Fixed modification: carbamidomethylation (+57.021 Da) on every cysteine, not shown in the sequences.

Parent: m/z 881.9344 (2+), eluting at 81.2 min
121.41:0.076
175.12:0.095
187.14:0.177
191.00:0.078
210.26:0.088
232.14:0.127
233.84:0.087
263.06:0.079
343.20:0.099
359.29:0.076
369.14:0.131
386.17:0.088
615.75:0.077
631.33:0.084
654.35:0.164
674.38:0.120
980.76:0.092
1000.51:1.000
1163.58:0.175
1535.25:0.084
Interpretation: TLQEQYPNDTDLLGR [strong]
Modified residues: none | Elemental formula: C75H119N21O28 | Cleavages seen: 6 of 14 | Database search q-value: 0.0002 | Source protein: Glycogen phosphorylase (glgP, P0AC86) | Precursor neutral mass: 1761.854 Da
Interpreted peaks: y_1 = 175.12; a_2 = 187.14; y_2 = 232.14; b_3 = 343.20; internal QEQ = 386.17; y_6 = 674.38; y_9 = 1000.51; y_10 = 1163.58

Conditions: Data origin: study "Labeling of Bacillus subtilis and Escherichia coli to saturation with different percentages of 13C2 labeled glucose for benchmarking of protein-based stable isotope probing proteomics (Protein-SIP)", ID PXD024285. The study covers Escherichia coli and Bacillus subtilis subsp. subtilis 6051-HGW. Experimental condition: strain: K12; material: cells; medium: M9 minimal medium with glucose; treatment: glucose-2-13C labeling; dose: 0% 13C2 glucose (natural abundance). Proteins were digested with trypsin. Note that the data were acquired on Q Exactive Plus with HCD fragmentation.